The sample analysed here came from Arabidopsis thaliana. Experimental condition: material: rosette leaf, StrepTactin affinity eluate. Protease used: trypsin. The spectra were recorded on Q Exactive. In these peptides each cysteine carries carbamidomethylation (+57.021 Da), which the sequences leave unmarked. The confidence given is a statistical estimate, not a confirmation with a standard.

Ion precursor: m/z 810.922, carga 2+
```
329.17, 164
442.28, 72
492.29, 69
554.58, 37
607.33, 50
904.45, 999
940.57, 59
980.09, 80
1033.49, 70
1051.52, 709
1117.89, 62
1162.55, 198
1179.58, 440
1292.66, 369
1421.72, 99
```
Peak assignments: 492.29 y4+ | 904.45 y8+ | 1051.52 y9+ | 1179.58 y10+ | 1292.66 y11+ | 1162.55 y10-NH3+
Possible sequences:
- SLQLQFPAEDLGFR (0.90)
Molecular formula: C74H113N19O22; Explained intensity: 80%; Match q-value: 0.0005; Measured neutral mass: 1619.829 Da; Stretches of unproven order: S1-Q3, P7-D10, L11-R14